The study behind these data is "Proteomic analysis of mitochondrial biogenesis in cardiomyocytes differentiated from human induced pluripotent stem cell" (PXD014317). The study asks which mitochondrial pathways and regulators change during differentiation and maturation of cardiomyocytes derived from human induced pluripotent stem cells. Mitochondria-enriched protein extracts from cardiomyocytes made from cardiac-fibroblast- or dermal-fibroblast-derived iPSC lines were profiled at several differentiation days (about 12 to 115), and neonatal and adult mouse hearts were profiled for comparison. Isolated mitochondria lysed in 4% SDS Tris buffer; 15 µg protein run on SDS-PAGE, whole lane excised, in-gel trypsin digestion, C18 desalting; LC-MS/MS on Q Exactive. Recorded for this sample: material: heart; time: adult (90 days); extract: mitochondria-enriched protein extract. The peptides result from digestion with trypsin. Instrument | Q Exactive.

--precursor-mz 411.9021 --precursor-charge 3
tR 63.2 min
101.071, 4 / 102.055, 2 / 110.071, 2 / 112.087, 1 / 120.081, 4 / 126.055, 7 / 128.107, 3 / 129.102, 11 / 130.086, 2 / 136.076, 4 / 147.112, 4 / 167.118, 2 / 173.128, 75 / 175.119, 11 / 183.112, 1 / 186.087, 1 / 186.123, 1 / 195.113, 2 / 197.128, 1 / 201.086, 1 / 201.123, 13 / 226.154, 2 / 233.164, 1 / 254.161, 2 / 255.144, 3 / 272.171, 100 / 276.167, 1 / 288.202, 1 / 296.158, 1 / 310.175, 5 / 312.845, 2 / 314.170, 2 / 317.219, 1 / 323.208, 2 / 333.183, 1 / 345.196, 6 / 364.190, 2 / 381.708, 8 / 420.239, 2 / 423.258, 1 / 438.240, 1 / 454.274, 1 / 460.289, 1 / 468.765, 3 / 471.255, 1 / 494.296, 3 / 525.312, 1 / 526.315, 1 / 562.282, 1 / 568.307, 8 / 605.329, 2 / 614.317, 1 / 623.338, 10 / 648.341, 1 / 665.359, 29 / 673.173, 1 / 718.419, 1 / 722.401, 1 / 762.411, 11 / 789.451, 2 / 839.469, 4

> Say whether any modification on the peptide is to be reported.
No modification to report.

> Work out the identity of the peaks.
175.119	y1
272.171	y2
839.469	y7
420.239	y7++
468.765	y8++
312.845	y8+++
345.196	y9+++
201.123	b2
254.161	y2-H2O
255.144	y2-NH3
183.112	b2-H2O
173.128	a2
167.118	int. PP-CO
195.113	int. PP
226.154	int. PK
323.208	int. PPK
471.255	int. KLND
568.307	int. PKLND
665.359	int. PPKLND
112.087	Imm-R-NH3

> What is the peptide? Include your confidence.
#1 SLPPPKLNDPR (high)